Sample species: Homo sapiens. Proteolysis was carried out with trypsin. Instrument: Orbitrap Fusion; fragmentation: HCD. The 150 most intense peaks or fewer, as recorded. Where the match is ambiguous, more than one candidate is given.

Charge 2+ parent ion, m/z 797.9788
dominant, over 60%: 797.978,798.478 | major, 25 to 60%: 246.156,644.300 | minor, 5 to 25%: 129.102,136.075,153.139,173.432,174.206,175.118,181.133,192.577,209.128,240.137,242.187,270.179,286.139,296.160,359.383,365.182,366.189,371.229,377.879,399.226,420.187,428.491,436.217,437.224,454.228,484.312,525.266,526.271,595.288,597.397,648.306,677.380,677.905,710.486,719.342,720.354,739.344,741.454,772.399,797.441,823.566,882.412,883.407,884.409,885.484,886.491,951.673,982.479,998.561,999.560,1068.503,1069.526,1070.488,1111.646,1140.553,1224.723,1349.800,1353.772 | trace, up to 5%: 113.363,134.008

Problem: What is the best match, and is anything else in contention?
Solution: IKEIILLKPEGDAR - 98%

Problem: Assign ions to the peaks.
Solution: 798.478 = p^2 iso1, 797.978 = p^2, 644.300 = y6, 246.156 = y2, 772.399 = y7, 885.484 = y8, 1111.646 = y10, 998.561 = y9, 597.397 = b5, 175.118 = y1, 710.486 = b6, 371.229 = b3, 1349.800 = b12, 1224.723 = y11, 823.566 = b7, 1353.772 = y12, 999.560 = y9 iso1, 242.187 = b2, 484.312 = b4, 886.491 = y8 iso1

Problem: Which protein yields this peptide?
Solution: Nesprin-2 (SYNE2, Q8WXH0), residues 2083 to 2096.

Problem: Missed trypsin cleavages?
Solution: No cut occurred after K2, so the count is 1.

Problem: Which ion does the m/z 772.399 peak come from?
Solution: You are looking at y7 at m/z 772.399, which corresponds to the last 7 residues (KPEGDAR), charge 1+.

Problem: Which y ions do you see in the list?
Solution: y1, y2, y6, y7, y8, y9, y10, y11 and y12.